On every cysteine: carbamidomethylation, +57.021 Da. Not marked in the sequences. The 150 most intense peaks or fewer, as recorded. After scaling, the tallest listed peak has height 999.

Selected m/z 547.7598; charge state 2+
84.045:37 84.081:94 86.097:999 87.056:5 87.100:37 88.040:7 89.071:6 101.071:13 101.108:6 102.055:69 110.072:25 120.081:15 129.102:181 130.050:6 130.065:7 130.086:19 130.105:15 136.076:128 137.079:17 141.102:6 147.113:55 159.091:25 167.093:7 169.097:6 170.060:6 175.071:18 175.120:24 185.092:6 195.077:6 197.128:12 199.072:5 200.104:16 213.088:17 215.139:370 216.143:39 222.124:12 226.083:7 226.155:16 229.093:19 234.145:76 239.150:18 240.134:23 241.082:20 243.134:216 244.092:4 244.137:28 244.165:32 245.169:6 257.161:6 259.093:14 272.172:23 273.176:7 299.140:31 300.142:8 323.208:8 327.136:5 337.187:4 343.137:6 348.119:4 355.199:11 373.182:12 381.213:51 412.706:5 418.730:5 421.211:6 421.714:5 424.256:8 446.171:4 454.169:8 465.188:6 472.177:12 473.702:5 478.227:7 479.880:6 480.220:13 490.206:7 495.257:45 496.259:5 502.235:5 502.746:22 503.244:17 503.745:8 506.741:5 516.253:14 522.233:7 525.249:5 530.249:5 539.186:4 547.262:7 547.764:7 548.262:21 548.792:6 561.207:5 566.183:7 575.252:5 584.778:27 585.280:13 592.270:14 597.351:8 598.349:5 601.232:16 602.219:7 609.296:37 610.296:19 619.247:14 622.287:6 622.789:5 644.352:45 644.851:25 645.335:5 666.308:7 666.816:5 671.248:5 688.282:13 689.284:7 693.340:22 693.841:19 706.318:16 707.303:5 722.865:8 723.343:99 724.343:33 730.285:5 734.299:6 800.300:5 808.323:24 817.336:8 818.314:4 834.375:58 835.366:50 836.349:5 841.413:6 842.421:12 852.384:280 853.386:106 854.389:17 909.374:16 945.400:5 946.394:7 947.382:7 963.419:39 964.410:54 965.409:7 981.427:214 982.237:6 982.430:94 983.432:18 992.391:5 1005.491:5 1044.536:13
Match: IEENNNFSK
Match confidence: about even, 60%
Could also be: LEENNNFSK, less likely, 35%
The sequence fits with Ile and with Leu.
Annotated peaks under the best match:
147.113,y1
234.145,y2
381.213,y3
495.257,y4
609.296,y5
723.343,y6
852.384,y7
981.427,y8
243.134,b2
129.102,y1-H2O
130.086,y1-NH3
478.227,y4-NH3
592.270,y5-NH3
706.318,y6-NH3
834.375,y7-H2O
835.366,y7-NH3
963.419,y8-H2O
215.139,a2
226.083,internal EN-H2O
229.093,internal NN
241.082,internal EE-H2O
244.092,internal EN
259.093,internal EE
343.137,internal NNN
472.177,internal ENNN
490.206,internal NNNF
84.045,imm E-H2O
84.081,imm K-NH3
86.097,imm L/I
87.056,imm N
101.108,imm K
102.055,imm E
120.081,imm F
87.100,imm L/I M+1
216.143,a2 M+1
244.137,b2 M+1
496.259,y4 M+1
610.296,y5 M+1
724.343,y6 M+1
853.386,y7 M+1
854.389,y7 M+2
982.430,y8 M+1
983.432,y8 M+2

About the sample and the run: Source organism: Homo sapiens. Recorded for this sample: run type: fraction series; strain: Hep3B; material: cells; health: hepatocellular carcinoma; method: Q Exactive, data-dependent LC-MS/MS; fraction: fraction 16. Method used for fragmentation: HCD.